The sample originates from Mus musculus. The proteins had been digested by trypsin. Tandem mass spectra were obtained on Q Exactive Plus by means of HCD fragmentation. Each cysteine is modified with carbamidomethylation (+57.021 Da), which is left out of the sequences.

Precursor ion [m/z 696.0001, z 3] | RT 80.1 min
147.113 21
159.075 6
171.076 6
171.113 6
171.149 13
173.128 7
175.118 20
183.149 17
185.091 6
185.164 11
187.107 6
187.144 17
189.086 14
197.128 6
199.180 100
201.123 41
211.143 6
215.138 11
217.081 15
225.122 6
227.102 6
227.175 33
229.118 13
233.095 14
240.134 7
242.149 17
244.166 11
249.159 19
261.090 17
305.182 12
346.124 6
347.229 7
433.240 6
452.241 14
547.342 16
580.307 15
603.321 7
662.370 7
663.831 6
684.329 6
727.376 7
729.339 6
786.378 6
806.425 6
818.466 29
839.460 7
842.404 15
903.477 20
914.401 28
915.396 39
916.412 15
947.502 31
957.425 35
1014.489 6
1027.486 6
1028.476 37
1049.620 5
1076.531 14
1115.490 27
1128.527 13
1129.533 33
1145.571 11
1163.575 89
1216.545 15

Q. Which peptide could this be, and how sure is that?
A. LQKPSQGMTSADDFFQGTK 99%

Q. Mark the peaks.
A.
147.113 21 y1
159.075 6 ?
171.076 6 ?
171.113 6 ?
171.149 13 ?
173.128 7 ?
175.118 20 ?
183.149 17 ?
185.091 6 ?
185.164 11 ?
187.107 6 ?
187.144 17 ?
189.086 14 ?
197.128 6 ?
199.180 100 ?
201.123 41 ?
211.143 6 ?
215.138 11 ?
217.081 15 ?
225.122 6 b2-NH3
227.102 6 ?
227.175 33 ?
229.118 13 ?
233.095 14 ?
240.134 7 ?
242.149 17 b2
244.166 11 ?
249.159 19 ?
261.090 17 ?
305.182 12 y3
346.124 6 ?
347.229 7 ?
433.240 6 y4
452.241 14 ?
547.342 16 ?
580.307 15 y5
603.321 7 ?
662.370 7 ?
663.831 6 ?
684.329 6 ?
727.376 7 y6
729.339 6 ?
786.378 6 ?
806.425 6 ?
818.466 29 ?
839.460 7 ?
842.404 15 y7
903.477 20 ?
914.401 28 ?
915.396 39 ?
916.412 15 ?
947.502 31 ?
957.425 35 y8
1014.489 6 ?
1027.486 6 ?
1028.476 37 y9
1049.620 5 ?
1076.531 14 ?
1115.490 27 y10
1128.527 13 ?
1129.533 33 ?
1145.571 11 ?
1163.575 89 ?
1216.545 15 y11

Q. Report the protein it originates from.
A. Dihydropyrimidinase-related protein 1 (Crmp1, P97427), residues 76 to 94.

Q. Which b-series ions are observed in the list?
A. b2.

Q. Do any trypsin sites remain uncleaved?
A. The peptide contains none.

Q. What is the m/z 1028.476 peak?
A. Assignment for m/z 1028.476: y9, i.e. the last 9 residues (ADDFFQGTK), charge 1+.